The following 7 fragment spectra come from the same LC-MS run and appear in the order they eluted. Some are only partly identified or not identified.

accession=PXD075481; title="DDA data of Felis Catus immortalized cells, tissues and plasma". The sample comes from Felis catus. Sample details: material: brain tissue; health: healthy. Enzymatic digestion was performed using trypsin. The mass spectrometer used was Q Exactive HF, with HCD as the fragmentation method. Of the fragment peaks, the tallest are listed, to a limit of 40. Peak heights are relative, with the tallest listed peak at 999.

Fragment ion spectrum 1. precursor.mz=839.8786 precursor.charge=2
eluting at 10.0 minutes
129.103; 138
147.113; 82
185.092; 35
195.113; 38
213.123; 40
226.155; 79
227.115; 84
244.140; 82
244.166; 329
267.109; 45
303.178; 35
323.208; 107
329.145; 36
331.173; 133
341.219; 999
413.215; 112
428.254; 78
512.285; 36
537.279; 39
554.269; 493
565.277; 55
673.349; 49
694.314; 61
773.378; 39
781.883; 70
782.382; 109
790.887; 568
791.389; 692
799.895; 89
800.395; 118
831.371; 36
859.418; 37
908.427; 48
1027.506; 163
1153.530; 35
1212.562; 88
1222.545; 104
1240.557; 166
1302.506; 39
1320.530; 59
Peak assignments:
ion	m/z
y1-H2O	129.10
y1	147.11
SP internal	185.09
PP internal	195.11
y2-H2O	226.16
b2-NH3	227.12
b2	244.14
y2	244.17
a3	303.18
y3-H2O	323.21
b3	331.17
y3	341.22
y4	428.25
b6-H3PO4	554.27
y7	673.35
precursor-H3PO4^2	790.89
precursor-H3PO4^2 isotope	791.39
precursor-NH3^2	831.37
y9	859.42
b10-H3PO4	908.43
y11	1027.51
b13-H3PO4	1153.53
b14-H3PO4	1240.56
b14-H2O	1320.53
Best match: SRSPGS[+79.9663]PAGEGTSSPPK - strong

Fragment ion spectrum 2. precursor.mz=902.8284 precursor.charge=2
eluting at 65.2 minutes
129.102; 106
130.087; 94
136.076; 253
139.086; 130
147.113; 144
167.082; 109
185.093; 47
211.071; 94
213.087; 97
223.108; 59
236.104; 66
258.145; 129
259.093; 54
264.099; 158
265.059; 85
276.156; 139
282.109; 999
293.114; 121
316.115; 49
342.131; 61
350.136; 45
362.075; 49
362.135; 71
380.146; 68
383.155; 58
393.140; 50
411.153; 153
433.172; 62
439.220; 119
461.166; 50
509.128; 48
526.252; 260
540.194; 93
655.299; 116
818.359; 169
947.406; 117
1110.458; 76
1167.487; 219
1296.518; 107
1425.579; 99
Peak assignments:
ion	m/z
y1-H2O	129.10
y1-NH3	130.09
imm(Y)	136.08
y1	147.11
b2-H3PO4	167.08
PD-CO internal	185.09
PD internal	213.09
y2-H2O	258.15
EE internal	259.09
b2	265.06
y2	276.16
b3-H3PO4	282.11
YE internal	293.11
EEG internal	316.12
PDE internal	342.13
EGY internal	350.14
b3-H2O	362.08
YES-H2O internal	362.14
YES internal	380.15
b4-H3PO4	411.15
y3	439.22
b4	509.13
y4	526.25
b5-H3PO4	540.19
y5	655.30
y6	818.36
y7	947.41
y8	1110.46
y9	1167.49
y11	1425.58
Best match: S[+79.9663]PDEEGYEYESYEK - strong

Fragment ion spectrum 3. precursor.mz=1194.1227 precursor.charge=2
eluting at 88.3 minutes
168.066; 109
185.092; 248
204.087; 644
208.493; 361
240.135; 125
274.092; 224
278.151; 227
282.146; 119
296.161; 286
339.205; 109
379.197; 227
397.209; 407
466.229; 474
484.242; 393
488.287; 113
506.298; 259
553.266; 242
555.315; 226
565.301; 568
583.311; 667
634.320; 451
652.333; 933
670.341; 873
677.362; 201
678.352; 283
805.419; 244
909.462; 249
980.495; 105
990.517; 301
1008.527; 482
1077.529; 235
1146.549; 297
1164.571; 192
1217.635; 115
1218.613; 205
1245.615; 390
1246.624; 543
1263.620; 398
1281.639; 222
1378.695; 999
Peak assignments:
ion	m/z
b2	185.09
PAA internal	240.14
PPT-H2O internal	278.15
b3	282.15
PPT internal	296.16
VPAA internal	339.21
PPTT internal	397.21
b5-H2O	466.23
b5	484.24
PPPTL internal	506.30
b6-H2O	553.27
PPTTSV internal	583.31
b7-H2O	652.33
b7	670.34
b10	909.46
b11-H2O	990.52
b11	1008.53
y13-H2O	1263.62
y13	1281.64
y14	1378.70
Best match: SPPTTSVPAAVPPPTLGNQSGQSVP isolated at M+1 - strong

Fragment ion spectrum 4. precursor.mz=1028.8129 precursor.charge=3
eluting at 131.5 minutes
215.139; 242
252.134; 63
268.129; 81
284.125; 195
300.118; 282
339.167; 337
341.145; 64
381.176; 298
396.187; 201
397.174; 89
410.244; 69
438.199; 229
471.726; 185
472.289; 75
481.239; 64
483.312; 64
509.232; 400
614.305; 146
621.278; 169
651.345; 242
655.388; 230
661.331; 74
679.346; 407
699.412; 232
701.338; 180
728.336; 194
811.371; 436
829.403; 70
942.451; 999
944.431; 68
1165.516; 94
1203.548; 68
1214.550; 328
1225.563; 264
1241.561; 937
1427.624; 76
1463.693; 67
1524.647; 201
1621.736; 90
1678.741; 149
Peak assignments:
ion	m/z
GPP internal	252.13
P[+15.9949]GP internal	268.13
PGE internal	284.13
GEP[+15.9949] internal	300.12
PP[+15.9949]GA internal	339.17
P[+15.9949]GPP[+15.9949] internal	381.18
P[+15.9949]GPQ internal	396.19
PGEP[+15.9949] internal	397.17
P[+15.9949]GPP[+15.9949]G internal	438.20
y10^2	471.73
y6	614.31
y13^2	621.28
a8	651.35
b8-H2O	661.33
b8	679.35
y7	701.34
y17^2	811.37
y9	829.40
y10	942.45
y25^2	1203.55
y13	1241.56
y15	1427.62
b16	1463.69
y16	1524.65
y17	1621.74
y18	1678.74
Best match: GLP[+15.9949]GPP[+15.9949]GAP[+15.9949]GPQGFQGPPGEP[+15.9949]GEP[+15.9949]GASGPMGPR - very weak

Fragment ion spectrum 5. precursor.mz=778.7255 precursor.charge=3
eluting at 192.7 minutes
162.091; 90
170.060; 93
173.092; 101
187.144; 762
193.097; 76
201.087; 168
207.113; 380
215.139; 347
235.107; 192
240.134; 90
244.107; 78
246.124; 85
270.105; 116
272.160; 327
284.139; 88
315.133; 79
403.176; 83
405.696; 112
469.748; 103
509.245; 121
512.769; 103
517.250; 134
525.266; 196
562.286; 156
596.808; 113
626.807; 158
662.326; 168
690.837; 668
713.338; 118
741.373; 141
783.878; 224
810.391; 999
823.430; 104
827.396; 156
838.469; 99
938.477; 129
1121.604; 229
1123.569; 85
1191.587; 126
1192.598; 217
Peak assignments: none
Best match: unassigned

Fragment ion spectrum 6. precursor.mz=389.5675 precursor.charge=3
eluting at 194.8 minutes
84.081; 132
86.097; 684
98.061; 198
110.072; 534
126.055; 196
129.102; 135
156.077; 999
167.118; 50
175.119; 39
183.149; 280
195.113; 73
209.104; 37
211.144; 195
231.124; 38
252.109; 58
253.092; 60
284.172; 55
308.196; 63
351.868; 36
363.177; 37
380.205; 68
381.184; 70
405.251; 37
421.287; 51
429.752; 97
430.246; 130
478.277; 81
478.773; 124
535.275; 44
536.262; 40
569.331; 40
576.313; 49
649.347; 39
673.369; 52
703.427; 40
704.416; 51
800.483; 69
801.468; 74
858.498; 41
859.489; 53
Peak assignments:
ion	m/z
imm(K-NH3)	84.08
imm(L/I)	86.10
imm(H)	110.07
y1	156.08
PP-CO internal	167.12
a2	183.15
PP internal	195.11
b2	211.14
HN internal	252.11
y2	284.17
b3	308.20
y3-H2O	380.21
y3-NH3	381.18
b4	405.25
y7^2	429.75
y8^2	478.28
y4	535.28
PLIHNK internal	703.43
y7	858.50
Best match: IPPPLIHNKH isolated at M+1 - very strong

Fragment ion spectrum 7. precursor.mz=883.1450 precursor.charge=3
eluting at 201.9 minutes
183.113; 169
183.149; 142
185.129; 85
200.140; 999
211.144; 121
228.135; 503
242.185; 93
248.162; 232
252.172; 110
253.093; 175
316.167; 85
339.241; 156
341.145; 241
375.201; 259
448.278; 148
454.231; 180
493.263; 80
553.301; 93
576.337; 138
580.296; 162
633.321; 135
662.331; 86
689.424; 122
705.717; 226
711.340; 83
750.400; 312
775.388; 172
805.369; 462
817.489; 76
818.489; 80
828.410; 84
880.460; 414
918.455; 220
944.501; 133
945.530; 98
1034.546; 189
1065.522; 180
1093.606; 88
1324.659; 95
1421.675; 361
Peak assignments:
ion	m/z
y2	248.16
y4	448.28
y5	576.34
y11^2	662.33
y6	689.42
y7	817.49
y7 isotope	818.49
y15-H2O^2	880.46
y8	945.53
Best match: IRNLFPENLVQAC[+57.0215]FQQIQTVTK - strong